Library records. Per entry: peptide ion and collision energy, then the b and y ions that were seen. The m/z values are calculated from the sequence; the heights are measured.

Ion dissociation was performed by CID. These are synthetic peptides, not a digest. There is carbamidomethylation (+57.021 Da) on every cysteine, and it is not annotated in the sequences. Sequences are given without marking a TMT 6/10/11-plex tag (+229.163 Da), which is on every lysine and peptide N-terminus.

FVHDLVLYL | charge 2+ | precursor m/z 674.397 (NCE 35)
295.165(5.0) = y2,
364.700(10.0) = b4++,
408.249(3.0) = y3,
421.242(26.0) = b5++,
470.776(83.0) = b6++,
476.307(1.0) = b2,
527.318(100.0) = b7++,
608.850(51.0) = b8++,
613.366(2.0) = b3,
728.393(3.0) = b4,
841.477(4.0) = b5,
940.545(15.0) = b6,
1053.629(9.0) = b7

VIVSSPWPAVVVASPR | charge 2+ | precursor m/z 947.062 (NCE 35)
329.239(27.0) = b1,
359.204(1.0) = y3,
430.241(2.0) = y4,
442.323(42.0) = b2,
529.309(5.0) = y5,
541.391(36.0) = b3,
628.378(34.0) = y6,
633.354(4.0) = y12++,
715.455(27.0) = b5,
727.446(3.0) = y7,
798.483(2.0) = y8,
895.536(25.0) = y9,
998.587(17.0) = b7,
1081.615(7.0) = y10,
1166.677(3.0) = b9,
1178.668(100.0) = y11,
1265.700(39.0) = y12,
1352.732(59.0) = y13,
1364.814(4.0) = b11,
1451.801(36.0) = y14,
1463.882(4.0) = b12,
1534.919(3.0) = b13,
1564.885(32.0) = y15,
1621.952(2.0) = b14

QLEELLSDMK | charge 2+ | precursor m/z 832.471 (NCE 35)
358.229(25.0) = b1,
376.276(16.0) = y1,
471.313(20.0) = b2,
507.316(100.0) = y2,
532.797(1.0) = y7++,
600.355(27.0) = b3,
622.343(19.0) = y3,
709.375(45.0) = y4,
729.398(40.0) = b4,
822.459(37.0) = y5,
842.482(31.0) = b5,
935.543(29.0) = y6,
955.566(42.0) = b6,
1042.598(15.0) = b7,
1064.586(21.0) = y7,
1157.625(70.0) = b8,
1193.629(18.0) = y8,
1288.666(5.0) = b9,
1306.713(29.0) = y9

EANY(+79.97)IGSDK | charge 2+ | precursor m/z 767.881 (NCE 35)
359.213(31.0) = b1,
376.276(95.0) = y1,
430.250(16.0) = b2,
491.303(9.0) = y2,
496.239(1.0) = y6++,
544.293(15.0) = b3,
553.260(2.0) = y7++,
578.335(15.0) = y3,
635.356(33.0) = y4,
748.440(28.0) = y5,
787.323(21.0) = b4,
900.407(28.0) = b5,
957.428(14.0) = b6,
991.470(9.0) = y6,
1044.460(4.0) = b7,
1105.513(16.0) = y7,
1159.487(100.0) = b8,
1176.550(28.0) = y8

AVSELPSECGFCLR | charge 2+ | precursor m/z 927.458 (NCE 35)
301.207(12.0) = b1,
400.276(15.0) = b2,
448.234(3.0) = y3,
487.308(11.0) = b3,
595.302(1.0) = y4,
616.350(63.0) = b4,
652.324(5.0) = y5,
729.434(67.0) = b5,
777.358(4.0) = y13++,
812.354(24.0) = y6,
826.487(3.0) = b6,
941.397(3.0) = y7,
1028.429(5.0) = y8,
1042.562(14.0) = b8,
1125.482(100.0) = y9,
1202.592(3.0) = b9,
1238.566(32.0) = y10,
1259.614(3.0) = b10,
1367.608(9.0) = y11,
1406.682(6.0) = b11,
1454.640(35.0) = y12,
1553.709(20.0) = y13,
1566.713(3.0) = b12,
1679.797(6.0) = b13

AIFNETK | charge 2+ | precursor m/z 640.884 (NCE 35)
301.207(70.0) = b1,
376.276(24.0) = y1,
414.291(63.0) = b2,
477.323(63.0) = y2,
561.360(36.0) = b3,
606.366(22.0) = y3,
675.403(23.0) = b4,
720.409(51.0) = y4,
804.445(51.0) = b5,
867.477(100.0) = y5,
905.493(15.0) = b6,
980.561(51.0) = y6

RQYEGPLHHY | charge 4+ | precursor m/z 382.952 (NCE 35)
182.081(7.0) = y1,
228.603(4.0) = y3++,
257.669(1.0) = b2++,
319.140(7.0) = y2,
333.672(3.0) = y5++,
339.200(3.0) = b3++,
362.182(15.0) = y6++,
403.722(9.0) = b4++,
404.223(4.0) = b8+++,
432.232(100.0) = b5++,
449.909(16.0) = b9+++,
456.199(22.0) = y3,
480.759(5.0) = b6++,
537.301(7.0) = b7++,
569.283(3.0) = y4,
605.830(21.0) = b8++

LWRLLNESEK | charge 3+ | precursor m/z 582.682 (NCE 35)
188.642(4.0) = y1++,
296.679(1.0) = y3++,
343.254(54.0) = b1,
361.200(1.0) = y4++,
376.276(66.0) = y1,
399.763(12.0) = b4++,
418.222(2.0) = y5++,
456.305(20.0) = b5++,
474.764(1.0) = y6++,
505.318(56.0) = y2,
513.327(53.0) = b6++,
529.334(15.0) = b2,
531.306(4.0) = y7++,
577.848(26.0) = b7++,
592.350(100.0) = y3,
609.356(7.0) = y8++,
621.364(13.0) = b8++,
685.435(14.0) = b3,
685.885(50.0) = b9++,
702.396(82.0) = y9++,
721.393(29.0) = y4,
798.519(3.0) = b4,
835.436(32.0) = y5,
911.603(8.0) = b5,
948.520(9.0) = y6,
1025.646(2.0) = b6,
1061.604(8.0) = y7,
1154.688(5.0) = b7,
1370.763(2.0) = b9

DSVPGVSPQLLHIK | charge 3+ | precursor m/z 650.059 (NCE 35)
313.713(33.0) = y3++,
345.197(4.0) = b1,
370.255(6.0) = y4++,
376.276(73.0) = y1,
426.797(9.0) = y5++,
432.229(7.0) = b2,
489.360(80.0) = y2,
490.826(18.0) = y6++,
531.298(61.0) = b3,
539.353(80.0) = y7++,
582.869(20.0) = y8++,
626.419(100.0) = y3,
628.350(11.0) = b4,
632.403(6.0) = y9++,
685.372(7.0) = b5,
709.440(41.0) = y11++,
730.409(69.0) = b12++,
739.503(31.0) = y4,
758.974(4.0) = y12++,
784.440(40.0) = b6,
786.951(56.0) = b13++,
802.490(6.0) = y13++,
852.587(10.0) = y5,
871.472(67.0) = b7,
980.645(1.0) = y6,
1077.698(6.0) = y7,
1096.584(9.0) = b9,
1164.730(2.0) = y8,
1209.668(8.0) = b10,
1322.752(18.0) = b11

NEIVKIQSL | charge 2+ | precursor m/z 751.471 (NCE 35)
344.213(7.0) = b1,
473.256(27.0) = b2,
521.837(43.0) = b5++,
578.379(47.0) = b6++,
579.868(4.0) = y8++,
586.340(22.0) = b3,
642.408(100.0) = b7++,
685.408(38.0) = b4,
685.924(30.0) = b8++,
817.534(18.0) = y5,
916.603(18.0) = y6,
1029.687(20.0) = y7,
1042.666(5.0) = b5,
1155.750(6.0) = b6,
1158.729(6.0) = y8